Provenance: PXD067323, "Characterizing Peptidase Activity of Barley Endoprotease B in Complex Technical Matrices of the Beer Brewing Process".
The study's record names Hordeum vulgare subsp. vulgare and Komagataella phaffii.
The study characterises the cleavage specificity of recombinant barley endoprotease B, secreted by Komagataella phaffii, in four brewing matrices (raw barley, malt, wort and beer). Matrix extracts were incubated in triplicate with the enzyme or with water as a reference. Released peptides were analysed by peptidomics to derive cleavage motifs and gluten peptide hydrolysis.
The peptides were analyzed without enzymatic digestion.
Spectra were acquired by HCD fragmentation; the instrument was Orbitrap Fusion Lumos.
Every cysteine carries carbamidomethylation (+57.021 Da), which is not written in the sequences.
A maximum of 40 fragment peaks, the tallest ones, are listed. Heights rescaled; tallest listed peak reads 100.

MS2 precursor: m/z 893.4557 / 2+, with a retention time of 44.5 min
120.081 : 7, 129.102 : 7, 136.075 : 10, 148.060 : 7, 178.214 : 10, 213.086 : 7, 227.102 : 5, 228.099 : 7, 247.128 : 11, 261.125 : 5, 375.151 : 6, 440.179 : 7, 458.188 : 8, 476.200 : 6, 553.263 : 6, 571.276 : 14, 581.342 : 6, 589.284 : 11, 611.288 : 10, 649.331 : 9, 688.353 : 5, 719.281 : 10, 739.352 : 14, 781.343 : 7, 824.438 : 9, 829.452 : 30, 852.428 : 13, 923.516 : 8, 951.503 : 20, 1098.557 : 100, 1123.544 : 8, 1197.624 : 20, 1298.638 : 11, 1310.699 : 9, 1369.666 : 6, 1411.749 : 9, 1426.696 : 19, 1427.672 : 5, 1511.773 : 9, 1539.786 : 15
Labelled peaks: y1 148.060, y2 247.128, y10 1098.557, y11 1197.624, y12 1310.699, y13 1411.749, b4 375.151, b5 476.200, b6 589.284, b7 688.353, b12 1298.638, b13 1369.666, b14 1426.696, b15 1539.786, b3-H2O 228.099, b5-H2O 458.188, b6-H2O 571.276, a15 1511.773, internal PRNQD 611.288
First choice: SSAETLVPRNQDAGLVE
Certainty: 99%
Modified residues: none
Formula: C74H124N22O29
Precursor mass error: +3.6 ppm
Matched intensity: 58%
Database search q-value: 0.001
Source protein: Cytochrome b-c1 complex subunit Rieske, mitochondrial (F2DQW5)
Protein positions: 61-77
Precursor neutral mass: 1784.897 Da